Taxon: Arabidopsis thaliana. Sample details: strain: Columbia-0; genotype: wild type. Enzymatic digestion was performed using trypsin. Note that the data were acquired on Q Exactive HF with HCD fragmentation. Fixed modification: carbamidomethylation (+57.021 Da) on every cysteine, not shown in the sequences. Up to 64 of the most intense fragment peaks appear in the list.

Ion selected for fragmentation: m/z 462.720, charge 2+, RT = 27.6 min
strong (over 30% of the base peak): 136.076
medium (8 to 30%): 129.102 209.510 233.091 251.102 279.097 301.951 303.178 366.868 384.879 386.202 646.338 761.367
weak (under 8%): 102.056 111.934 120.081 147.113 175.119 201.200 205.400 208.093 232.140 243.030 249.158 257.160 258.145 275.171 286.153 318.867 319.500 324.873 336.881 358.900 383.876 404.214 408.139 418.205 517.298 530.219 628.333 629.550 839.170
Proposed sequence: YDEIEQK (0.99)
Formula: C40H61N9O16
Explained intensity: 57%
Backbone bonds with an ion: 6 of 6
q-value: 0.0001
Residues the ladder does not order: none
Assignments: Imm-E 102.06 | y1-18 129.10 | Imm-Y 136.08 | y1 147.11 | a2 251.10 | y2-18 257.16 | y2-17 258.15 | y2 275.17 | b2 279.10 | y3-18 386.20 | y3 404.21 | b3 408.14 | y4 517.30 | y5-18 628.33 | y5 646.34 | y6 761.37